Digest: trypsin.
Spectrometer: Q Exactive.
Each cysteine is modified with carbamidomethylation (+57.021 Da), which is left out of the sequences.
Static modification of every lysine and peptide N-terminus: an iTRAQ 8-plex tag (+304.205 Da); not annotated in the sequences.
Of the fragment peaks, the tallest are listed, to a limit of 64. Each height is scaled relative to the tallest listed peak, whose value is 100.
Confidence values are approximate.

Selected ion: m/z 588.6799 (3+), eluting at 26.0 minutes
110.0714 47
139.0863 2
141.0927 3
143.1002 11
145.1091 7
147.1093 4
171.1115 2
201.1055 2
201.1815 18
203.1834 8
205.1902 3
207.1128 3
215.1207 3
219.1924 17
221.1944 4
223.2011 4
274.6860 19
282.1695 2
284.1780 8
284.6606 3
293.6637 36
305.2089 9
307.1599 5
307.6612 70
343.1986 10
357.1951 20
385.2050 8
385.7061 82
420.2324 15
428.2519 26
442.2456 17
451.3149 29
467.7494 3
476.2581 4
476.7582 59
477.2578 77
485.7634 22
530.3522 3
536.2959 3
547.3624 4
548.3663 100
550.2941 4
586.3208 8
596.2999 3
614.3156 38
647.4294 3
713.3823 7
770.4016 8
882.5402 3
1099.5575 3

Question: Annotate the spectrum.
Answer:
548.3663 y2
385.7061 b5^2
477.2578 b2
307.6612 b3^2
476.7582 b7-18^2
110.0714 imm(H)
614.3156 b3
451.3149 y1
485.7634 b7^2
357.1951 b4^2
274.6860 y2^2
442.2456 b6^2
420.2324 b1
305.2089 tag ion
770.4016 b5
586.3208 a3
713.3823 b4
550.2941 b8-18^2
596.2999 b3-18
530.3522 y2-18
647.4294 y3
171.1115 internal GI

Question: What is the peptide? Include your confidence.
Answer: N[+0.9840]GHVGISFVPK
ID confidence: 99%

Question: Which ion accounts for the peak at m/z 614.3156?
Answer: m/z 614.3156 corresponds to b3, i.e. the first 3 residues (NGH), charge 1+.